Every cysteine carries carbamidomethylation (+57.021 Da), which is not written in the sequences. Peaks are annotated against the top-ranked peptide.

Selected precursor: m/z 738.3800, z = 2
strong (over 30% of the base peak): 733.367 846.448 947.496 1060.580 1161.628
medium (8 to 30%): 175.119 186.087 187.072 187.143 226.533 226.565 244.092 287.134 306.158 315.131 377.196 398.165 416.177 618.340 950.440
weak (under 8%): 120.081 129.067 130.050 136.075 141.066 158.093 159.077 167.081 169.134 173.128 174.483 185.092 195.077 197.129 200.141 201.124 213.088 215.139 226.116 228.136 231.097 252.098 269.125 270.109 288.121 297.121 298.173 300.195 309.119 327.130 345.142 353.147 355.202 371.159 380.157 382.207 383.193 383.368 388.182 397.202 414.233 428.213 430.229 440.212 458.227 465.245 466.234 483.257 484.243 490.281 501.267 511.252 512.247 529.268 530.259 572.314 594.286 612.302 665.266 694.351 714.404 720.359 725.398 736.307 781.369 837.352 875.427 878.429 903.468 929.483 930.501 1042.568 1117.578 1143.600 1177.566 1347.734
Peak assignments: 175.119 (y_1), 306.158 (y_2), 377.196 (y_3), 490.281 (y_4), 618.340 (y_5), 733.367 (y_6), 846.448 (y_7), 947.496 (y_8), 1060.580 (y_9), 1161.628 (y_10), 129.067 (b_2), 186.087 (b_3), 315.131 (b_4), 416.177 (b_5), 929.483 (y_8-H2O), 465.245 (y_8-H2O(2+)), 1042.568 (y_9-H2O), 572.314 (y_10-H2O(2+)), 694.351 (y_13-NH3(2+)), 297.121 (b_4-H2O), 398.165 (b_5-H2O), 511.252 (b_6-H2O), 612.302 (b_7-H2O), 158.093 (a_3), 287.134 (a_4), 388.182 (a_5), 159.077 (int(GE-CO)), 187.072 (int(GE)), 187.143 (int(TL-CO)), 197.129 (int(TL-H2O)), 213.088 (int(ET-H2O)), 215.139 (int(TL)), 231.097 (int(ET)), 244.092 (int(DQ)), 270.109 (int(GET-H2O)), 288.121 (int(GET)), 345.142 (int(GGET)), 428.213 (int(DQLA)), 458.227 (int(TLDQ))
Proposed sequence: AGGETLTLDQLAMR (prob. 99%)
Mods: none; Molecular formula: C61H106N18O22S; Theoretical neutral mass: 1474.7450 Da; Share of listed intensity explained: 69%; Bond coverage: 12 of 13; From protein: Large ribosomal subunit protein uL15/eL18 domain-containing protein (FOMPIDRAFT_1022488, S8FY46); Measured neutral mass: 1474.745 Da; Stretches of unproven order: A1-G2
Looks chimeric with: SIVNILTAGECSGR (2+), giving 201.124 (b_2), 414.233 (b_4), 665.266 (y_6), 736.307 (y_7), 837.352 (y_8), 950.440 (y_9), 1177.566 (y_11)

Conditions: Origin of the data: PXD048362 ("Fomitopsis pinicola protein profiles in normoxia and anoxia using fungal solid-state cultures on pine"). The specimen is from Fomitopsis pinicola. Digestion of the proteins employed trypsin. MS/MS acquired on Orbitrap Exploris 480.